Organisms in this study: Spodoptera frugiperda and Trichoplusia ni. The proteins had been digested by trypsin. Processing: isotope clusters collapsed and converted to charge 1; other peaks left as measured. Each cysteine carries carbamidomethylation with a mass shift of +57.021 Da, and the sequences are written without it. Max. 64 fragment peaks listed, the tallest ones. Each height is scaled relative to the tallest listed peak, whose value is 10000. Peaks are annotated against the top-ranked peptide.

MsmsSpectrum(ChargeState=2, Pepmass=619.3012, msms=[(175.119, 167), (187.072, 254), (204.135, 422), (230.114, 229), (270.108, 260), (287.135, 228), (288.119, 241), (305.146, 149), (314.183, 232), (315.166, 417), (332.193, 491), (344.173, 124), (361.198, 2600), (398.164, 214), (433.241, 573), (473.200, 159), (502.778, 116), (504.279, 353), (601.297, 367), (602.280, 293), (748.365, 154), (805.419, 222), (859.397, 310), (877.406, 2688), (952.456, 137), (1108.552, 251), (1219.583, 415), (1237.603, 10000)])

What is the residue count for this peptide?
9 residues in total.

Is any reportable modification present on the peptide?
Modifications to report: none.

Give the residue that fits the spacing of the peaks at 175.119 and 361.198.
For a gap of 186.079, the match is tryptophan (W), with residue mass 186.079.

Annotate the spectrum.
175.119 y1 +R, 361.198 y2 +W, 952.456 y7, 1108.552 y8 +R, 877.406 b7, 344.173 y2-NH3, 398.164 b3-NH3, 859.397 b7-H2O, 1237.603 precursor

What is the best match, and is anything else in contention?
ERESFLDWR (confidence 99%)

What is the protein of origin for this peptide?
Large subunit GTPase 1 homolog (LOC113501394, A0A7E5WC82, Trichoplusia ni), residues 391 to 399 (not unique: other genes encoding it, 1).

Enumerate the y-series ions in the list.
y1, y2, y7 and y8.

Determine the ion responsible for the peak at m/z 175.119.
The signal at m/z 175.119 corresponds to y1, namely the last residue (R), charge 1+.

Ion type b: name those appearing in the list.
b7.